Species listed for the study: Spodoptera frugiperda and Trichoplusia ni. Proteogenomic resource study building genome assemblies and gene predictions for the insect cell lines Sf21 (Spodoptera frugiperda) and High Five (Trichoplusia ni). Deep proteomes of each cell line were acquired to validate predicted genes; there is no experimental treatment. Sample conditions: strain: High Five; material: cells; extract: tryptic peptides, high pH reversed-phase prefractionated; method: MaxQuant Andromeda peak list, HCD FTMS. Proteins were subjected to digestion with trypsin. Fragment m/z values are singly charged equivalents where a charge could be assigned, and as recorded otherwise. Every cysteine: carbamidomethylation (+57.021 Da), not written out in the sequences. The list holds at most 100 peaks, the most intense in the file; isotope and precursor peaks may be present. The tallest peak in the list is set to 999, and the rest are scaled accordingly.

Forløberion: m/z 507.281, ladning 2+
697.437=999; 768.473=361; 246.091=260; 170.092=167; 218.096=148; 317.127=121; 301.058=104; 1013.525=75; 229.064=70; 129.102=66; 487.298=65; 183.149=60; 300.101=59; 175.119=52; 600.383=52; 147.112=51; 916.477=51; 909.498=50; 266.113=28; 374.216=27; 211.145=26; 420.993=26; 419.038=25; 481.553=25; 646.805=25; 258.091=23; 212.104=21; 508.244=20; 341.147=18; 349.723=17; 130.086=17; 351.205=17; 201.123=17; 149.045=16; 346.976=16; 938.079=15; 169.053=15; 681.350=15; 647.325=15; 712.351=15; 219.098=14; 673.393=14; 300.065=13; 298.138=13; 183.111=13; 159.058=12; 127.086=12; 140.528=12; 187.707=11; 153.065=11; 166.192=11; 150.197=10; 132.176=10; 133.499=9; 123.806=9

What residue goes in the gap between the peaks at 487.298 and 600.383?
The two peaks differ by 113.085; this matches leucine or isoleucine (L/I), residue mass 113.084.

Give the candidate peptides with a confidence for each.
NMAPLIQAR, 99%

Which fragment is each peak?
[(175.12, "y1"), (374.22, "y3"), (487.30, "y4"), (600.38, "y5"), (697.44, "y6"), (768.47, "y7"), (246.09, "b2"), (317.13, "b3"), (229.06, "b2-NH3"), (300.10, "b3-NH3"), (218.10, "a2"), (183.15, "internal PL-CO"), (211.15, "internal PL"), (219.10, "a2 iso1")]

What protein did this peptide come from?
DNA (cytosine-5)-methyltransferase (LOC118268867, A0A9R0DYY3, Spodoptera frugiperda), residues 1259 to 1267 (shared; other genes: 3).

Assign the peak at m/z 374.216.
The identity of the m/z 374.216 peak is y3: the last 3 residues (QAR), charge 1+.